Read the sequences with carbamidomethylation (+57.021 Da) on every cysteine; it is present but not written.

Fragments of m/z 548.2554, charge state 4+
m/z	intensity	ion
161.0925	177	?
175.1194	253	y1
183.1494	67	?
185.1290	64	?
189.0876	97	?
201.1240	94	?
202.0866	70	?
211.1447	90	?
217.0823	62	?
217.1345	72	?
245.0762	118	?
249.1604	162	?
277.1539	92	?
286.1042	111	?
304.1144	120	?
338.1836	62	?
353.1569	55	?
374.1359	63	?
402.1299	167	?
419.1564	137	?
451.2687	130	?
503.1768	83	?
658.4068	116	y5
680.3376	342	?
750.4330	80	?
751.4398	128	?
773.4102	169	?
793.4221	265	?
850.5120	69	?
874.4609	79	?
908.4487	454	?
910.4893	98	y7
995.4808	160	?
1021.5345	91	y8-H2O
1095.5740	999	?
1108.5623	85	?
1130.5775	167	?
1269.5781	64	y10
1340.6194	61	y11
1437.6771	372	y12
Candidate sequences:
  GADGAHPFPADDEHDWALIR (strong)
Bond coverage: 6 of 19
Protein match: Probable allantoicase (alc, A0ABY3Z750)
Position in protein: 96-115
Neutral mass: 2188.992 Da

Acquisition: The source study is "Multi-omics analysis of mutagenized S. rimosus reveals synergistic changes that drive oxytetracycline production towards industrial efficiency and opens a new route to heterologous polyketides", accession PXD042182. The sample derives from Streptomyces rimosus subsp. rimosus. The sample: material: cells. Digestion: trypsin. Run on Q Exactive HF. Where isotope peaks gave a fragment's charge, it was converted to its singly charged m/z.